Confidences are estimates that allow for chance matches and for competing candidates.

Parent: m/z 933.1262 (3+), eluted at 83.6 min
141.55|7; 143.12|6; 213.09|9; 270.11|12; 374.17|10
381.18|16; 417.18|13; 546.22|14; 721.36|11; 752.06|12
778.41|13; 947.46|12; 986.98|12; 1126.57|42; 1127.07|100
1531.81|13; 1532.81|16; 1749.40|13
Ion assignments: {"778.41": "y7", "1531.81": "y14", "1126.57": "y21^2", "270.11": "b2 +(+57.02)-DP", "417.18": "b3 +F", "546.22": "b4 +E", "374.17": "int(PFE)", "381.18": "int(PPDA)", "1127.07": "y21^2 M+1", "1532.81": "y14 M+1"}
Possible identities:
1) (+57.02)-DPFEPPDAPDKPIVEDVTSNSMLVK (prob. 35%)
2) anything else (prob. 65%)

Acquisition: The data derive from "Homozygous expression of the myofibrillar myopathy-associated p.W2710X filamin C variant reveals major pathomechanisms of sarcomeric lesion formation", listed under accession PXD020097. Species of origin: Mus musculus. Sample conditions: material: soleus muscle fiber sarcoplasm, laser-microdissected; extract: tryptic digest. The digesting enzyme was trypsin. Measurements were performed with Q Exactive as the instrument.